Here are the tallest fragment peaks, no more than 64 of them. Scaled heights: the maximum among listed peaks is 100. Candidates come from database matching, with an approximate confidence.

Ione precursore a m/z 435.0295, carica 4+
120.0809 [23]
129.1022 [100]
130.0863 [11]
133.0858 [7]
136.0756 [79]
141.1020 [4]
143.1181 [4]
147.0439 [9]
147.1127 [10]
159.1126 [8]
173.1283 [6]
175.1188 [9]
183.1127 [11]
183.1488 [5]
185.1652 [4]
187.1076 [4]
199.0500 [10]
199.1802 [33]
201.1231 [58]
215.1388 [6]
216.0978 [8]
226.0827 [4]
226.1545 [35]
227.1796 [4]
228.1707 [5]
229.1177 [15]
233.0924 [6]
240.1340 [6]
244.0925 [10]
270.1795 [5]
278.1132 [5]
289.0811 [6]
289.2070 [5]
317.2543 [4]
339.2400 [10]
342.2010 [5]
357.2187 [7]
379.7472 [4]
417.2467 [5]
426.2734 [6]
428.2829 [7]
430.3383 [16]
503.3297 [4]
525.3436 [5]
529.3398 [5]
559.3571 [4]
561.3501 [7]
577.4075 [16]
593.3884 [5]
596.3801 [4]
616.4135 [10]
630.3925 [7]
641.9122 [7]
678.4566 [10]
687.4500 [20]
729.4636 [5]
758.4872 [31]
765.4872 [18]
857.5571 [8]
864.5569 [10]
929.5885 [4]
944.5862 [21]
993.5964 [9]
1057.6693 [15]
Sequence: LLDLPKLSVAALRVTK
Chance of being right: 0.99
Calculated mass: 1736.0924 Da; Error: -2.0 ppm; Intensity explained: 40%; Bond coverage: 11 of 15; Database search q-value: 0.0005; Stretches of unproven order: L1-D3, R13-T15
Peak identities: 129.1022 [y1-H2O] | 130.0863 [y1-NH3] | 147.1127 [y1] | 199.1802 [a2] | 339.2400 [LPK internal] | 342.2010 [b3] | 379.7472 [y7++] | 426.2734 [PKLS internal] | 428.2829 [y12+++] | 503.3297 [y4] | 529.3398 [y10++] | 561.3501 [b11++] | 593.3884 [y11++] | 596.3801 [PKLSVA internal] | 616.4135 [y5] | 641.9122 [y12++] | 687.4500 [y6] | 758.4872 [y7] | 857.5571 [y8] | 944.5862 [y9] | 1057.6693 [y10]

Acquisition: The digesting enzyme was trypsin. Instrument: Q Exactive, HCD.